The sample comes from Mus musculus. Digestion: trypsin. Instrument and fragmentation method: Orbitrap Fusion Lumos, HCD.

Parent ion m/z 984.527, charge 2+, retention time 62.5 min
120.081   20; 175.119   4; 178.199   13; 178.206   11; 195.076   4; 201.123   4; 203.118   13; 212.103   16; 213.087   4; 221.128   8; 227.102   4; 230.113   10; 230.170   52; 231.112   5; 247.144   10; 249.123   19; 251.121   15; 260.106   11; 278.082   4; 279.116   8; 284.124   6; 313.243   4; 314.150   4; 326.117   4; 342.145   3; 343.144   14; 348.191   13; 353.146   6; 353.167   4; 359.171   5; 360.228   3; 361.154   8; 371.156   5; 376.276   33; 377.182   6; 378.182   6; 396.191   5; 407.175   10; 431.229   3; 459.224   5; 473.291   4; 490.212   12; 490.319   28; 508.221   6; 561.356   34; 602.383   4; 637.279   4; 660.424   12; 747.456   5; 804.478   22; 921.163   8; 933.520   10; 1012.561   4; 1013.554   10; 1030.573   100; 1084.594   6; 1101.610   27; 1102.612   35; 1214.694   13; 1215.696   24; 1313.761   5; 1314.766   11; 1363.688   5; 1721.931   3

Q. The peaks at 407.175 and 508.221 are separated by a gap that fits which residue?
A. Difference 101.046, in line with threonine (T) (residue mass 101.048).

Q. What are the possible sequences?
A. FMQTFVLAPEGSVANK[+229.1629]
Match confidence: confident

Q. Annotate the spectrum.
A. 1030.573 is y_8, 230.170 is tag ion, 1102.612 is y_9 isotope, 561.356 is y_3, 376.276 is y_1, 490.319 is y_2, 1101.610 is y_9, 804.478 is y_6, 120.081 is immonium F, 249.123 is TF internal, 212.103 is QT-H2O internal, 251.121 is a_2, 343.144 is MQT-H2O internal, 348.191 is TFV internal, 1214.694 is y_10, 490.212 is b_4-H2O, 660.424 is y_4, 260.106 is MQ internal, 1013.554 is y_8-NH3, 230.113 is QT internal, 247.144 is FV internal, 407.175 is b_3, 933.520 is y_7, 279.116 is b_2, 361.154 is MQT internal, 221.128 is TF-CO internal, 284.124 is PEG internal, 508.221 is b_4, 377.182 is QTF internal, 1313.761 is y_11, 231.112 is TF-H2O internal, 747.456 is y_5, 359.171 is QTF-H2O internal, 371.156 is PEGS internal, 227.102 is PE internal, 473.291 is y_2-NH3, 637.279 is b_5-H2O, 1012.561 is y_8-H2O, 360.228 is FVL internal

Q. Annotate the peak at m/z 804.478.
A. The signal at m/z 804.478 corresponds to y_6, namely the last 6 residues (GSVANK), charge 1+.

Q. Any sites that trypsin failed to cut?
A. Zero missed sites.